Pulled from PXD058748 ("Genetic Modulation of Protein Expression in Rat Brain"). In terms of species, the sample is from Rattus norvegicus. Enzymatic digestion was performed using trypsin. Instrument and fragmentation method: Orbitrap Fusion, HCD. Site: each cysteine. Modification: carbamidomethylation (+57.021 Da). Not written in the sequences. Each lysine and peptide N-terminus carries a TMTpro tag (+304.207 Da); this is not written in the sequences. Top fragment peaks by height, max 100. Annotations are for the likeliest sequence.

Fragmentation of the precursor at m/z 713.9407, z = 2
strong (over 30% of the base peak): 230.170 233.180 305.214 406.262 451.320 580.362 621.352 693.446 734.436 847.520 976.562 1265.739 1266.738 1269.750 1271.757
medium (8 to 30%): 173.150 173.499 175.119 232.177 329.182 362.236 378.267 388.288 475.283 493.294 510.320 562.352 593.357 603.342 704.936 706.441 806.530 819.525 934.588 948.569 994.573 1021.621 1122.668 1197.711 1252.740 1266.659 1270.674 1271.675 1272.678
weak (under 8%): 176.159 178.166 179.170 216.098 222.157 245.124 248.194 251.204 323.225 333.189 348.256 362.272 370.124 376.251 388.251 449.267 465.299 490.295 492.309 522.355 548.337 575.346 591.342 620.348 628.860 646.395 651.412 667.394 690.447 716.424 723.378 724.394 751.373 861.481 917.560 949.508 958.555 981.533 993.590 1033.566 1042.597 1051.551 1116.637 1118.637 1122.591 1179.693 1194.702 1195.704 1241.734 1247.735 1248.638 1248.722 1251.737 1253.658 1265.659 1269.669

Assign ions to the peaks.
- 451.320: y1
- 734.436: b4
- 621.352: b3
- 693.446: y3
- 580.362: y2
- 406.262: b1
- 847.520: b5
- 305.214: intact tag
- 976.562: b6
- 1021.621: y6
- 493.294: b2
- 706.441: a4
- 806.530: y4
- 593.357: a3
- 378.267: a1
- 603.342: b3-H2O
- 562.352: y2-H2O
- 329.182: internal-SQL
- 819.525: a5
- 704.936: prec-H2O^2
- 948.569: a6
- 934.588: y5
- 475.283: b2-H2O
- 216.098: internal-SQ
- 465.299: a2
- 716.424: b4-H2O
- 917.560: y5-NH3
- 958.555: b6-H2O

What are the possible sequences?
TSQLLEK [high]

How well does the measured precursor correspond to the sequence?
Computed m/z 713.9417, giving -1.4 ppm error.

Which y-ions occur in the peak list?
y1, y2, y3, y4, y5 and y6.